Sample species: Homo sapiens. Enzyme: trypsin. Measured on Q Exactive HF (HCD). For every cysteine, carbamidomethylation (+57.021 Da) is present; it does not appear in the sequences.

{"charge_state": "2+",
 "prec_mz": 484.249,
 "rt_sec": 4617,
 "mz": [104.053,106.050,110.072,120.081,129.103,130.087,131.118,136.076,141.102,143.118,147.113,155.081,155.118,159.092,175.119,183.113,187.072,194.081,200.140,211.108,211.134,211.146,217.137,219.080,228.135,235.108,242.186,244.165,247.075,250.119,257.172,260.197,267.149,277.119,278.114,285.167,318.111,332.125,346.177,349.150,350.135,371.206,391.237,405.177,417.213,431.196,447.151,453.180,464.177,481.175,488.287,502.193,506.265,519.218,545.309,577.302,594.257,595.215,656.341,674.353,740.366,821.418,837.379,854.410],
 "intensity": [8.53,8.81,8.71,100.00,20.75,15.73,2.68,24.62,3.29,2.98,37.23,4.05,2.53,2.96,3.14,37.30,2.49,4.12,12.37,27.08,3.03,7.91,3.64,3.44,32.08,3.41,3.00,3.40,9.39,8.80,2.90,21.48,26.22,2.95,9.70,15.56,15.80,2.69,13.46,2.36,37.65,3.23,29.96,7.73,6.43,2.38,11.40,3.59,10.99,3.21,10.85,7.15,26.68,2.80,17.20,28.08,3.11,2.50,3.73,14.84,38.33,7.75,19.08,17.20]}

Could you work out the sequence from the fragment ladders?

Given a precursor m/z of 484.249 and a charge of 2+, the neutral mass equals 966.483 Da.

y ladder, starting at 19.018 for water plus a proton, read from the C-terminus:
y1 147.113: +128.095 = K
y2 260.197: +113.084 = L/I
y3 391.237: +131.040 = M
y4 506.265: +115.028 = D
y5 577.302: +71.037 = A
y6 740.366: +163.064 = Y
y7 854.410: +114.044 = N
Subtracting the last y ion from MH+: 113.08 = L/I

We match the spectrum to LNYADMLK, calculated mass 966.484 Da. These steps cannot tell L from I.

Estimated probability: 0.99
Ion assignments:
  104.053 imm(M)
  129.103 y1-H2O
  130.087 y1-NH3
  136.076 imm(Y)
  147.113 y1
  187.072 internal AD
  200.140 a2
  211.108 b2-NH3
  219.080 internal DM-CO
  228.135 b2
  235.108 internal YA
  242.186 y2-H2O
  247.075 internal DM
  250.119 internal NY-CO
  260.197 y2
  278.114 internal NY
  318.111 internal ADM
  349.150 internal NYA
  350.135 internal YAD
  391.237 y3
  431.196 internal ADML
  464.177 internal NYAD
  481.175 internal YADM
  506.265 y4
  577.302 y5
  740.366 y6
  837.379 y7-NH3
  854.410 y7